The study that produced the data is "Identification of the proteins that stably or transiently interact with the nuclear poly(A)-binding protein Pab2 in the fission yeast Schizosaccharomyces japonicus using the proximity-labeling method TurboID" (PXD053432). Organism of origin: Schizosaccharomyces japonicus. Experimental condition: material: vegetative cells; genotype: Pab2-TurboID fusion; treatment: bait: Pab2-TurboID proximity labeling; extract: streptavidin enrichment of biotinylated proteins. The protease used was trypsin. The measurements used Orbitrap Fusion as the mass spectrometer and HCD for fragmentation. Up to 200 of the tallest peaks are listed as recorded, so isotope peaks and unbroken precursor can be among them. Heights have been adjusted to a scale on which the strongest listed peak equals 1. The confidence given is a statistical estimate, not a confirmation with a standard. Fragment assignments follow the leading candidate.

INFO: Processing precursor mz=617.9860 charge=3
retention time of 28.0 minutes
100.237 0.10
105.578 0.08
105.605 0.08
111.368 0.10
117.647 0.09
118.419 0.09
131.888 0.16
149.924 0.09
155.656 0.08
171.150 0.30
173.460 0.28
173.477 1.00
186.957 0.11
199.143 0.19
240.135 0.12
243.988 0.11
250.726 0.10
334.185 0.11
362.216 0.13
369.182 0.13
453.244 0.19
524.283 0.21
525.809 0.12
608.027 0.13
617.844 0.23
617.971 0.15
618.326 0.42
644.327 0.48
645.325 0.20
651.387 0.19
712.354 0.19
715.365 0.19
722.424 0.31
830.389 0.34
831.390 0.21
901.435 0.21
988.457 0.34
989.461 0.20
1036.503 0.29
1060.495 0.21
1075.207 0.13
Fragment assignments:
* 644.327 = y6+
* 715.365 = y7+
* 830.389 = y8+
* 901.435 = y9+
* 988.457 = y10+
* 199.143 = b2+
* 651.387 = b8+
* 722.424 = b9+
* 712.354 = y16-NH3++
* 171.150 = a2+
* 240.135 = AAP internal
* 453.244 = PAAAAA internal
* 645.325 = y6+ iso1
* 831.390 = y8+ iso1
* 989.461 = y10+ iso1
Proposed peptides:
1) VVAAAPAAAAASADAPAAEEK (prob. 90%)
Formula: C79H130N22O29
Bonds covered: 8 of 20
Protein: 60S acidic ribosomal protein P0 (rpp0, B6K7X3)
Position in protein: 274-294
Peptide ends: one end was not made by the enzyme